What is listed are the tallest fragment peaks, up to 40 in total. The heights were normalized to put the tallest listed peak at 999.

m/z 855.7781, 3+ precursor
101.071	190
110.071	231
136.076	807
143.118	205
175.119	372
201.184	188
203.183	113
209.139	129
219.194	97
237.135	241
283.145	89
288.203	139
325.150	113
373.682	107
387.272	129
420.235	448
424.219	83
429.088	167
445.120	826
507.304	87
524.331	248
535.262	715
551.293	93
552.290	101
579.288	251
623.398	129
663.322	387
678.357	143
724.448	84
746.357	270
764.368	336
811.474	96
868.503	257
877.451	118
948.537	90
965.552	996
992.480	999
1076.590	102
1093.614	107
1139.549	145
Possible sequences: {"[iTRAQ8plex]-DDQTLDFYGIQPGSTVHVLR": 0.99}
Modified residues: an iTRAQ 8-plex tag on the N-terminus | Chemical formula: C107[13C]7H177N30[15N]O36 | Explained intensity: 79% | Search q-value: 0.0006 | Protein match: Ubiquitin-like 7 (Ubl7, A0A8I5ZWS3) | Measured neutral mass: 2564.312 Da | Order taken from the database: Y8-I10
Interpreted peaks:
175.119: y1
288.203: y2
387.272: y3
524.331: y4
623.398: y5
724.448: y6
811.474: y7
868.503: y8
965.552: y9
1093.614: y10
420.235: b1
535.262: b2
663.322: b3
764.368: b4
877.451: b5
992.480: b6
1139.549: b7
507.304: y4-NH3
948.537: y9-NH3
1076.590: y10-NH3
746.357: b4-H2O
209.139: int(VH-CO)
237.135: int(VH)
283.145: int(QPG)
579.288: int(PGSTVH)
101.071: imm(Q)
110.071: imm(H)
136.076: imm(Y)

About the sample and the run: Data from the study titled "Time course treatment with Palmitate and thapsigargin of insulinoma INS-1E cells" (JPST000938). organism=Rattus rattus. Conditions of this sample: material: INS-1E insulinoma cells; strain: INS-1E. Digestion of the proteins employed trypsin. MS/MS on LTQ Orbitrap Velos, fragmentation by HCD.